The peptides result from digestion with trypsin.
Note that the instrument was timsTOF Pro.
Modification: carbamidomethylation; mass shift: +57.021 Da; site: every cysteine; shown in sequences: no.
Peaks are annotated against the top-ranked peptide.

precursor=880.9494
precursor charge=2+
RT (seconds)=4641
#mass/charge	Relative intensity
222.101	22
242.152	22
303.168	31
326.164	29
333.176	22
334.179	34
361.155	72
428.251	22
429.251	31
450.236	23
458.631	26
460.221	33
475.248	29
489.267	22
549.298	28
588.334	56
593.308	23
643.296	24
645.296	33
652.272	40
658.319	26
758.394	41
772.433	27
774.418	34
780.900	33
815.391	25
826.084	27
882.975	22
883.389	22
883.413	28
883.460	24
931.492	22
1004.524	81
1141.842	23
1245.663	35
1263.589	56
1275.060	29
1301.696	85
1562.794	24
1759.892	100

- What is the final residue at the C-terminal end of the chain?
  Lysine, i.e. K.

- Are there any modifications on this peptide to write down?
  Modifications to report: none.

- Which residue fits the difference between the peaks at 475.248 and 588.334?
  The observed gap, 113.086, agrees with the residue mass of leucine or isoleucine (L/I), 113.084.

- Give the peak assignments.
  m/z 361.155: b(3)
m/z 460.221: b(4)
m/z 475.248: y(4)
m/z 588.334: y(5)
m/z 645.296: b(6)
m/z 758.394: b(7)
m/z 774.418: y(6)
m/z 780.900: y(13)++
m/z 1301.696: y(11)

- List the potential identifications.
  SLCVGQLTQWIQEAK (0.99)

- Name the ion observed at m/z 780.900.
  You are looking at y(13)++ at m/z 780.900, which corresponds to the last 13 residues (CVGQLTQWIQEAK), charge 2+.

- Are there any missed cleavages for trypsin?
  Zero missed sites.